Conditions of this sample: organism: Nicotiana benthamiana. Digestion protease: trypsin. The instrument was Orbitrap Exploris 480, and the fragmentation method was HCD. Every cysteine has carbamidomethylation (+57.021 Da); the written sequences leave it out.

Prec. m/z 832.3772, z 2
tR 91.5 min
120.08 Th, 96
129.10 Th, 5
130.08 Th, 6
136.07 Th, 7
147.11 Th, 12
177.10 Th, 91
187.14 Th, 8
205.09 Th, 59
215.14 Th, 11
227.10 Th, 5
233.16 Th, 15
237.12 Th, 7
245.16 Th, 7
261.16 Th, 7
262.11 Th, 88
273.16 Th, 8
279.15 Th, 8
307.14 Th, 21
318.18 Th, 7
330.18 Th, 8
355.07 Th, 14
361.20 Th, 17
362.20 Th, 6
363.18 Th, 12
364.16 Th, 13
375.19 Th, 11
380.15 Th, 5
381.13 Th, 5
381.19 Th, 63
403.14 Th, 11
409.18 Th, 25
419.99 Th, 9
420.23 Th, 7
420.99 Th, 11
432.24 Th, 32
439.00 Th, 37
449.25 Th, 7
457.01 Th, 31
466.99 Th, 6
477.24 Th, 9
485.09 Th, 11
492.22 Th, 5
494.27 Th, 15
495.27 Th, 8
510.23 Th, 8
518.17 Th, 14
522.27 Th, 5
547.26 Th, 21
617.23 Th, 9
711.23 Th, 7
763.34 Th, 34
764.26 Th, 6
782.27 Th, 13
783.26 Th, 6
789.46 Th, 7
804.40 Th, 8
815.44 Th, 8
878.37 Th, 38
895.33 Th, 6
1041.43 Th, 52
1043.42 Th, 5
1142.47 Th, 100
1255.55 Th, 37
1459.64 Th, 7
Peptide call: GFGFITYDSEDAVDK
Conf.: 99%
Explained intensity: 71%
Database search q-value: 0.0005
Residues whose order the peaks leave open: G1-F2, S9-E10, V13-D14
Assigned peaks:
120.08 Imm-F
129.10 y(1)-18
130.08 y(1)-17
136.07 Imm-Y
147.11 y(1)
177.10 a(2)
187.14 int(IT-28)
205.09 b(2)
215.14 int(IT)
233.16 int(FI-28)
261.16 int(FI)
262.11 b(3)
318.18 int(GFI)
361.20 y(3)
362.20 int(FIT)
381.19 a(4)
403.14 int(SEDA)
409.18 b(4)
432.24 y(4)
494.27 a(5)
522.27 b(5)
547.26 y(5)
763.34 y(7)
878.37 y(8)
1041.43 y(9)
1142.47 y(10)
1255.55 y(11)
1459.64 y(13)